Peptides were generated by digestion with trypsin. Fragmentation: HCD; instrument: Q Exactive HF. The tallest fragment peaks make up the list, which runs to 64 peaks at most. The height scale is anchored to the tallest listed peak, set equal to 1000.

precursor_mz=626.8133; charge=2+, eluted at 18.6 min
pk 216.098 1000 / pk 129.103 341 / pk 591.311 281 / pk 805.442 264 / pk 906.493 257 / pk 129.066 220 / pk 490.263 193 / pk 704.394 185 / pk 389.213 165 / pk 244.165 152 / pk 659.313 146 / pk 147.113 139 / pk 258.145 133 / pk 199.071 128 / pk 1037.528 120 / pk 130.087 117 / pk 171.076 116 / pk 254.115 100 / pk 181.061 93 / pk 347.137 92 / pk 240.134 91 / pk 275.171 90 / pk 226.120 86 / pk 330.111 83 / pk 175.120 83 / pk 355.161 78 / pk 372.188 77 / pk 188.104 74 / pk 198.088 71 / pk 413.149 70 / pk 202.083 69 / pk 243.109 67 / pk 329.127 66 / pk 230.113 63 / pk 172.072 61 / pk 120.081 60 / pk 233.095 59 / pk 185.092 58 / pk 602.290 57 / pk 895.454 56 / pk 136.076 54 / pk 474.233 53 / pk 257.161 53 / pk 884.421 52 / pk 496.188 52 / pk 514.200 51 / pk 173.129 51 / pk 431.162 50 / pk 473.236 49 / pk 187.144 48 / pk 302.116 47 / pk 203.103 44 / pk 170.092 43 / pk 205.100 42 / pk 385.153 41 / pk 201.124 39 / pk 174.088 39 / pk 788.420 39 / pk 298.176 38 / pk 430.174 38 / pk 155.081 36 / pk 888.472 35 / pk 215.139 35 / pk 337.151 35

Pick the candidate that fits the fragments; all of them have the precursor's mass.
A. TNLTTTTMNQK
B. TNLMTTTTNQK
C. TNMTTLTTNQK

(C)
The b and y ions that match come to 5 for A, 7 for B and 11 for C.

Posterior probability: 99%
Interpreted peaks: y1-H2O (129.103) | y1-NH3 (130.087) | y1 (147.113) | TT-H2O internal (185.092) | TL-CO internal (187.144) | a2 (188.104) | b2-H2O (198.088) | b2-NH3 (199.071) | TT internal (203.103) | MT-CO internal (205.100) | TL internal (215.139) | b2 (216.098) | MT internal (233.095) | NQ internal (243.109) | y2-H2O (257.161) | y2-NH3 (258.145) | y2 (275.171) | b3-H2O (329.127) | b3-NH3 (330.111) | b3 (347.137) | y3-NH3 (372.188) | y3 (389.213) | b4-H2O (430.174) | b4-NH3 (431.162) | y4-NH3 (473.236) | y4 (490.263) | y5 (591.311) | y6 (704.394) | y7-NH3 (788.420) | y7 (805.442) | y8-H2O (888.472) | y8 (906.493) | y9 (1037.528)